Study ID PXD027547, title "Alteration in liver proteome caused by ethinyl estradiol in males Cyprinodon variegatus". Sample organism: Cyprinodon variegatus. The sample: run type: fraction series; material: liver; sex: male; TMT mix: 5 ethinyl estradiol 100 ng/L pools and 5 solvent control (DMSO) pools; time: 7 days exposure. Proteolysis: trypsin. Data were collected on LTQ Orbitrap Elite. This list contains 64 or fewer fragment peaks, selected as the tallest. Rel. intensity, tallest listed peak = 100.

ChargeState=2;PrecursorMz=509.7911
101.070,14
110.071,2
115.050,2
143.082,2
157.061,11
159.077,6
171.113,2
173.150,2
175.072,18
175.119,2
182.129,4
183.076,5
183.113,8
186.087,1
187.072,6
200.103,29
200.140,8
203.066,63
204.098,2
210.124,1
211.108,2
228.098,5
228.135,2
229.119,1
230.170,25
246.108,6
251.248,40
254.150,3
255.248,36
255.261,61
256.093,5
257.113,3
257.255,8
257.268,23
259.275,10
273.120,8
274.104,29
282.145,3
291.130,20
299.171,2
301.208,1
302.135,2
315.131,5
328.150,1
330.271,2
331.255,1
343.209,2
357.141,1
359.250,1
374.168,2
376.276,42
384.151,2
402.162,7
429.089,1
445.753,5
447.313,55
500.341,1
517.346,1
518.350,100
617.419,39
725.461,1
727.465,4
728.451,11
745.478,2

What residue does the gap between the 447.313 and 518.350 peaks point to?
Subtraction gives 71.037, which matches the residue mass of alanine (A) (71.037).

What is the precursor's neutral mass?
The expression (m/z − 1.00728) × 2 evaluates to 1017.568 Da.

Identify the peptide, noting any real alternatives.
SDAQVAAK[TMT6plex]
Reliability: 99%
Other contenders: none found

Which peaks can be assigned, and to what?
101.070 Imm-Q
143.082 int AA
159.077 int DA-CO
171.113 int VA
175.072 a2
187.072 int DA
200.103 int AQ
200.140 int QV-CO
203.066 b2
228.135 int QV
230.170 whole tag
246.108 a3
256.093 b3-H2O
274.104 b3
299.171 int AQV
315.131 int DAQ
359.250 y1-NH3
374.168 a4
376.276 y1
384.151 b4-H2O
402.162 b4
447.313 y2
500.341 y3-H2O
518.350 y3
617.419 y4
728.451 y5-NH3
745.478 y5

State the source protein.
Formimidoyltransferase-cyclodeaminase (A0A3Q2GP33), residues 477 to 484.

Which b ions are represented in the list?
b2, b3 and b4.

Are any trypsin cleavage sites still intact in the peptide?
There are none.

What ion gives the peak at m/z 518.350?
Ion y3 is the peak at m/z 518.350: the last 3 residues (AAK), charge 1+.